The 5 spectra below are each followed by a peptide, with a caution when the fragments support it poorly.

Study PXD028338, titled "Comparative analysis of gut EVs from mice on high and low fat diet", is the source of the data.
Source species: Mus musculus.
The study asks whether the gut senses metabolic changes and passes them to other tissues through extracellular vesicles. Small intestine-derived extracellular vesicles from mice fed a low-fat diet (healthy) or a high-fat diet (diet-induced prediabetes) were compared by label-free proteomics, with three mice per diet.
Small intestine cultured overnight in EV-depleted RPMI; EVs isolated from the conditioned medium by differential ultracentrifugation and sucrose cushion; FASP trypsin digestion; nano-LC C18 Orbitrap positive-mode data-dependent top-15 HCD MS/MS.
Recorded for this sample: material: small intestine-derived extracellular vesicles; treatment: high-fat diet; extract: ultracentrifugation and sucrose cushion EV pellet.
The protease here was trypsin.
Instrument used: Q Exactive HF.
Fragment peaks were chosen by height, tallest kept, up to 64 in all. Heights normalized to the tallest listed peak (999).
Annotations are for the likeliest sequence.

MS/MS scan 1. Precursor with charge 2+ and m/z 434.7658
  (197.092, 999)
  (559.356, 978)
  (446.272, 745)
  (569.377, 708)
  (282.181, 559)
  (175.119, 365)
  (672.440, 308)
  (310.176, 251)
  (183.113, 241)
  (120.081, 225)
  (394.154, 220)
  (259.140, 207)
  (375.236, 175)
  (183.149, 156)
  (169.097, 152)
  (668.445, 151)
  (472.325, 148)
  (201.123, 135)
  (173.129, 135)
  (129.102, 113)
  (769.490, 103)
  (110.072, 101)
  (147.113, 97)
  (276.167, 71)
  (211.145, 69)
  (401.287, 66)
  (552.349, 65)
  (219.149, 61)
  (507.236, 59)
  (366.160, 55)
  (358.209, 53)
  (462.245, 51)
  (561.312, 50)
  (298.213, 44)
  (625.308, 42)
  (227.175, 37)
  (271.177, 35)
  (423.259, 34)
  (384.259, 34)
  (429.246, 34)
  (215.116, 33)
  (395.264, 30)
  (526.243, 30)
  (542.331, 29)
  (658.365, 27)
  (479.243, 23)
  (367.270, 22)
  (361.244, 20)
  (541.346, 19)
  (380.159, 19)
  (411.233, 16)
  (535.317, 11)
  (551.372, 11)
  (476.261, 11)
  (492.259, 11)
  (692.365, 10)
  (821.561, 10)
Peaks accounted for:
169.10	a2
173.13	internal-VT-CO
175.12	y1
183.11	internal-VT-H2O
183.15	internal-PI-CO
197.09	b2
201.12	internal-VT
211.15	internal-PI
227.18	internal-II
259.14	y2-NH3
271.18	y5-H2O^2+
276.17	y2
282.18	a3
298.21	internal-IIA
310.18	b3
358.21	y3-NH3
375.24	y3
395.26	a4
423.26	b4
429.25	y4-NH3
446.27	y4
541.35	y5-H2O
542.33	y5-NH3
559.36	y5
672.44	y6
769.49	y7
First choice: [Formyl]-APIIAVTR [probable]
Modified residues: formylation on the N-terminus

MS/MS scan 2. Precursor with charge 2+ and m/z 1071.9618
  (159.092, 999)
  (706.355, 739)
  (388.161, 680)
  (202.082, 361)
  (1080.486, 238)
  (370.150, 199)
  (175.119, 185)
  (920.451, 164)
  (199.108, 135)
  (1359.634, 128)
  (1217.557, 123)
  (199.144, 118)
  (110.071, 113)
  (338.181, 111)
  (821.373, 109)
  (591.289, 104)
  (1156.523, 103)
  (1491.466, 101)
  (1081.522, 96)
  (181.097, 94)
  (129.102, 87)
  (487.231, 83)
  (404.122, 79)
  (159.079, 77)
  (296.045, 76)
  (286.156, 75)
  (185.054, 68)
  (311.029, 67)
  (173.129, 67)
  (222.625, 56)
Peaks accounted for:
110.07	immonium H
159.09	immonium W
175.12	y1
185.05	b2-NH3
202.08	b2
286.16	internal-WV
338.18	y2
370.15	b3-H2O
388.16	b3
487.23	b4
706.36	y6-CH4SO
821.37	y7-CH4SO
920.45	y8-CH4SO
First choice: SNWVMTAAHC[Carbamidomethyl]VDSPM[Oxidation]TYR as its M+1 isotope [unlikely]; else SNWVM[Oxidation]TAAHC[Carbamidomethyl]VDSPMTYR as its M+1 isotope [unlikely]
The doubt is over which residue is modified.

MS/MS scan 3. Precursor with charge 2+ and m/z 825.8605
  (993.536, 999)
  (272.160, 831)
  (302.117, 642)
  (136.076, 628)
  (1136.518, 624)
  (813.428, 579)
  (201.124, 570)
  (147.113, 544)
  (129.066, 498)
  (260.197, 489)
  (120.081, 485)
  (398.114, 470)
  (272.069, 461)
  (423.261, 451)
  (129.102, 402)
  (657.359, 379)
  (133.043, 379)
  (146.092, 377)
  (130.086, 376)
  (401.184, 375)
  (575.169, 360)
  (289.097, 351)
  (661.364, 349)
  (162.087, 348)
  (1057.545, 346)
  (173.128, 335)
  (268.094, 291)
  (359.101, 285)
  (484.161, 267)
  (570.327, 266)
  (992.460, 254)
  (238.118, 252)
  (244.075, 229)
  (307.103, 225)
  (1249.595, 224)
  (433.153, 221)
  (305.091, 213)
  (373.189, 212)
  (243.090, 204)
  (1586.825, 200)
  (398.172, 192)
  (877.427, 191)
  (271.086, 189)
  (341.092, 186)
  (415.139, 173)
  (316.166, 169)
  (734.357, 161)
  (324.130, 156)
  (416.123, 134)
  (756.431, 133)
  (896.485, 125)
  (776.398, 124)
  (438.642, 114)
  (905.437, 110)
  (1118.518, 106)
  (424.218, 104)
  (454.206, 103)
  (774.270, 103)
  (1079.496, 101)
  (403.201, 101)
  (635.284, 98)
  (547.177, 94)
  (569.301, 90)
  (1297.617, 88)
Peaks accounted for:
120.08	immonium F
129.10	y1-H2O
130.09	y1-NH3
133.04	immonium C(cam)
136.08	immonium Y
147.11	y1
260.20	y2
271.09	b2-H2O
272.07	b2-NH3
289.10	b2
302.12	internal-PGM[Oxidation]
305.09	internal-C[Carbamidomethyl]SG
359.10	b3-NH3
398.17	internal-SFY
401.18	internal-PGM[Oxidation]V
415.14	b4-H2O
416.12	b4-NH3
423.26	y3
433.15	b4
570.33	y4
575.17	b5-H2O
635.28	internal-PGM[Oxidation]VSF
657.36	y5
756.43	y6
896.49	y8-CH4SO
993.54	y9-CH4SO
1057.55	y9
First choice: QC[Carbamidomethyl]SGC[Carbamidomethyl]PGM[Oxidation]VSFYIK as its M+1 isotope [probable]; else QC[Carbamidomethyl]SGC[Carbamidomethyl]P[Oxidation]GMVSFYIK as its M+1 isotope [unlikely]
The doubt is over which residue is modified.
Modified residues: carbamidomethylation on C2, carbamidomethylation on C5 and oxidation on M8

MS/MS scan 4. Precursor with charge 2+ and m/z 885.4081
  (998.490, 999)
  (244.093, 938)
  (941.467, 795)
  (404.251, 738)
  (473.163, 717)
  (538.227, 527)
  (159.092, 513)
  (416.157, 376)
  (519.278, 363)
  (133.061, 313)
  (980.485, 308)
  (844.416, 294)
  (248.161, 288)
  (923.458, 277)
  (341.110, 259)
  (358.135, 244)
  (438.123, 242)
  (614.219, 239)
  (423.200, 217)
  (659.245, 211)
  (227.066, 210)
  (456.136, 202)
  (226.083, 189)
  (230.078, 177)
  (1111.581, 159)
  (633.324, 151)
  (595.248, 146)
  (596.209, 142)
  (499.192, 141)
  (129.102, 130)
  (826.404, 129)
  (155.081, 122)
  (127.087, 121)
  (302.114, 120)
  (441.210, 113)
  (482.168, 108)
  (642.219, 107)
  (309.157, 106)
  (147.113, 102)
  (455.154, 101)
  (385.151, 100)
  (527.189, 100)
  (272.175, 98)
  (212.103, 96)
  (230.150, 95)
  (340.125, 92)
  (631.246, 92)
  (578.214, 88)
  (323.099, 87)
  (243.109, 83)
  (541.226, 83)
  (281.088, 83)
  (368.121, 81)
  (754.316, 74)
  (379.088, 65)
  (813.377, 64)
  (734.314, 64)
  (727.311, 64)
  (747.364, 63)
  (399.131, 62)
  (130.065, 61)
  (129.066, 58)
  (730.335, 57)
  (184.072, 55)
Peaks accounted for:
127.09	internal-GP-CO
129.10	y1-H2O
147.11	y1
155.08	internal-GP
159.09	immonium W
212.10	internal-PN
226.08	b2-H2O
227.07	b2-NH3
230.08	internal-ND
230.15	y2-H2O
243.11	internal-QN
244.09	b2
248.16	y2
302.11	internal-DW
309.16	internal-PPN
340.13	b3-H2O
341.11	b3-NH3
358.14	b3
404.25	y4
416.16	internal-NDW
423.20	internal-PPNN
455.15	b4-H2O
456.14	b4-NH3
473.16	b4
519.28	y5
538.23	internal-PPNNN[Deamidated]
595.25	internal-PPNNN[Deamidated]G
631.25	a5
633.32	y6
642.22	b5-NH3
659.25	b5
730.34	y7-NH3
747.36	y7
754.32	b6-H2O
826.40	y8-H2O
844.42	y8
923.46	y9-H2O
941.47	y9
980.49	y10-H2O
998.49	y10
1111.58	y11
First choice: DQNDWIGPPNNN[Deamidated]GVTK [confident]
Modified residues: deamidation on N12

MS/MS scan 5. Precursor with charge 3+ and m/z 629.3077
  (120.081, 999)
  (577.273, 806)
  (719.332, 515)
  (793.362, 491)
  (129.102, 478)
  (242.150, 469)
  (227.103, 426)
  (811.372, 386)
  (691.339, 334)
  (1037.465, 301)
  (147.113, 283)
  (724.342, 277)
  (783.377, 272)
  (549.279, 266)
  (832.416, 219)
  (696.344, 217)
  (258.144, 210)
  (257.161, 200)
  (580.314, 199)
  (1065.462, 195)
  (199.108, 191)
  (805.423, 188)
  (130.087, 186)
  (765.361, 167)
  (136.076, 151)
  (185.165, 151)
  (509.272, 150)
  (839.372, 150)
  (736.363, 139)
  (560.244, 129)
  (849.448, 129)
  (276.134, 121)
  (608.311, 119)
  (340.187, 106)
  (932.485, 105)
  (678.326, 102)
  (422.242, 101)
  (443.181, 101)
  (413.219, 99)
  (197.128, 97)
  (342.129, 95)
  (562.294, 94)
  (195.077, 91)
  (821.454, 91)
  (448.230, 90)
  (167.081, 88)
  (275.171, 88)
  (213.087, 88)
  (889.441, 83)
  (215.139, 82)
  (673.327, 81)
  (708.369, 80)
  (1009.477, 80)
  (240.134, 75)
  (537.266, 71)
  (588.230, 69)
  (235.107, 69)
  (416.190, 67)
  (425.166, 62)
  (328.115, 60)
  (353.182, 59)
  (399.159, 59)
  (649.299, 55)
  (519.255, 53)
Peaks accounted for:
120.08	immonium F
129.10	y1-H2O
130.09	y1-NH3
147.11	y1
199.11	internal-PE-CO
227.10	internal-PE
235.11	internal-FS
242.15	internal-LQ
257.16	y2-H2O
258.14	y2-NH3
275.17	y2
276.13	internal-FQ
340.19	internal-PEL
422.24	y3
448.23	b4
519.26	y4-H2O
537.27	y4
549.28	a5
560.24	b5-NH3
577.27	b5
608.31	y5
696.34	a6
719.33	y6-NH3
724.34	b6
736.36	y6
783.38	a7
793.36	b7-H2O
811.37	b7
832.42	y7-NH3
849.45	y7
1009.48	a9
1037.47	b9
First choice: RFGSEFSPELQAS[Formyl]FQK [possible]; else RFGSEFS[Formyl]PELQASFQK [unlikely]
The doubt is over which residue is modified.